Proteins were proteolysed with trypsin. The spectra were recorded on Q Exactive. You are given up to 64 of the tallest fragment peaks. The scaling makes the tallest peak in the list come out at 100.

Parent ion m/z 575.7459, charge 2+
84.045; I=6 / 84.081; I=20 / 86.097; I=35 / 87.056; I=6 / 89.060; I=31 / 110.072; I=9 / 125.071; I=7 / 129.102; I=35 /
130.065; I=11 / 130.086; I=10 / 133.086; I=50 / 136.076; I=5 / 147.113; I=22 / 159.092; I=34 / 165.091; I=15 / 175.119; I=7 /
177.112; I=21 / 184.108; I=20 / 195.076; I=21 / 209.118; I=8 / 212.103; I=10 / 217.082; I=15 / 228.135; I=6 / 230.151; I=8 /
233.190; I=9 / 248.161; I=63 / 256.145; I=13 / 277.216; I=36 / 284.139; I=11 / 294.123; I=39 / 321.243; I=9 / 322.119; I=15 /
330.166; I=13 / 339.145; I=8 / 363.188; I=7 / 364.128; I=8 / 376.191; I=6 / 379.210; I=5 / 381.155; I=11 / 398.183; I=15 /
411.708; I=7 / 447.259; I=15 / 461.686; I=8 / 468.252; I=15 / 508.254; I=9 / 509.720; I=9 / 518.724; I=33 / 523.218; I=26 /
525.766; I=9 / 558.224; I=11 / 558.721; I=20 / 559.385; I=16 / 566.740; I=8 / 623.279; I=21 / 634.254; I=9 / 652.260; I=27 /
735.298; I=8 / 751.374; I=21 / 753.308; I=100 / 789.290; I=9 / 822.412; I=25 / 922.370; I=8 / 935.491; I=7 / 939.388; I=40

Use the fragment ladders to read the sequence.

The precursor's neutral mass is 1149.477 Da, given m/z 575.7459 and charge 2+.

We read the y series from the C-terminus, starting from water plus a proton (19.018):
y1 147.113: +128.095 = K
y2 248.161: +101.048 = T
y3 363.188: +115.027 = D
y4 523.218: +160.030 = C(+57.02)
y5 652.260: +129.042 = E
y6 753.308: +101.048 = T
y7 939.388: +186.080 = W
Intact peptide (MH+) less the final y ion: 211.10 = a gap that fits N + P (order open)

The b ladder begins at 1.007 (a proton) and is read from the N-terminus:
b2 212.103: +211.096 = a gap that fits N + P (order open)
b3 398.183: +186.080 = W

Putting the steps together: (211.096 Da)WTEC[Carbamidomethyl]DTK. This is not a full sequence.

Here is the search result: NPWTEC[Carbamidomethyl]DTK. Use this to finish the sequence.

211.096 Da is NP, whose residues add up to 211.096.
Its calculated mass is 1149.476 Da, and the precursor gives 1149.477.

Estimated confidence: 99%
What each peak is: 753.308 [y6], 248.161 [y2], 939.388 [y7], 129.102 [y1-H2O], 159.092 [W immonium], 518.724 [y8^2+], 652.260 [y5], 523.218 [y4], 147.113 [y1], 195.076 [b2-NH3], 184.108 [a2], 84.081 [K-NH3 immonium], 398.183 [b3], 217.082 [DT internal], 256.145 [PW-CO internal], 284.139 [PW internal], 381.155 [b3-NH3], 130.086 [y1-NH3], 212.103 [b2], 509.720 [y8-H2O^2+], 634.254 [y5-H2O], 789.290 [PWTEC[Carbamidomethyl]D internal], 461.686 [y7-NH3^2+], 230.151 [y2-H2O], 922.370 [y7-NH3], 735.298 [y6-H2O], 566.740 [precursor-H2O^2+], 363.188 [y3], 87.056 [a1], 84.045 [E-H2O immonium]